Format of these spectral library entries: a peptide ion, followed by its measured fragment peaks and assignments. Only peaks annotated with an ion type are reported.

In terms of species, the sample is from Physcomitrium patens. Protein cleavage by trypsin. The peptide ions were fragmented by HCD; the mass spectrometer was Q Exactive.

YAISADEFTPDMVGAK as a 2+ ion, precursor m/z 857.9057
120.081 0.206 <F immonium>, 136.076 0.506 <Y immonium>, 201.123 0.169 <y2-NH3>, 207.112 0.410 <a2>, 235.108 1.000 <b2>, 245.073 0.146 <internal-DE>, 275.170 0.337 <y3>, 374.238 0.165 <y4>, 435.228 0.129 <b4>, 505.282 0.230 <y5>,
717.356 0.845 <y7>, 818.409 0.417 <y8>, 965.474 0.323 <y9>, 1094.512 0.364 <y10>, 1209.534 0.539 <y11>, 1280.567 0.230 <y12>, 1367.607 0.457 <y13>
P(correct): 0.99

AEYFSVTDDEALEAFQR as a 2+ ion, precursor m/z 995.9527
136.076 1.000 <Y immonium>, 201.087 0.151 <b2>, 364.151 0.207 <b3>, 521.288 0.103 <y4>, 1078.514 0.109 <y9>, 1193.536 0.185 <y10>, 1294.581 0.336 <y11>, 1393.669 0.109 <y12>, 1480.671 0.212 <y13>
P(correct): 0.99

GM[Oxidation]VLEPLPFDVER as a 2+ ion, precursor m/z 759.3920
120.081 0.182 <F immonium>, 175.120 0.075 <y1>, 185.164 0.135 <internal-VL-CO>, 205.064 0.507 <b2>, 213.159 0.092 <internal-VL>, 276.138 0.078 <a3>, 304.132 0.415 <b3>, 403.228 0.078 <y3>, 417.218 0.057 <b4>, 518.260 0.073 <y4>,
546.256 0.078 <b5>, 762.374 0.157 <y6>, 972.520 1.000 <y8>, 1083.558 0.094 <y9-H2O>, 1101.563 0.224 <y9>, 1214.647 0.068 <y10>
P(correct): 0.99

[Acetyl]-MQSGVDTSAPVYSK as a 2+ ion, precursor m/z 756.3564
101.071 0.861 <Q immonium>, 146.064 0.479 <a1>, 157.097 0.208 <internal-GV>, 174.058 0.641 <b1>, 234.144 0.451 <y2>, 302.116 0.842 <b2>, 397.207 0.413 <y3>, 428.159 0.934 <b4-H2O>, 593.330 1.000 <y5>, 852.446 0.267 <y8>,
967.472 0.827 <y9>, 1210.581 0.220 <y12>
P(correct): 0.99

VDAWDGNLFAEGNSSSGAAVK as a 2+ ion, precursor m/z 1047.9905
159.091 0.521 <W immonium>, 215.102 0.329 <b2>, 286.140 0.246 <b3>, 373.150 0.188 <internal-DAW>, 444.221 0.189 <a4>, 472.217 0.228 <b4>, 619.343 0.173 <y7>, 706.376 0.186 <y8>, 820.417 0.210 <y9>, 877.432 0.561 <y10>,
1006.472 0.530 <y11>, 1077.522 1.000 <y12>, 1224.596 0.755 <y13>, 1337.656 0.235 <y14>
P(correct): 0.99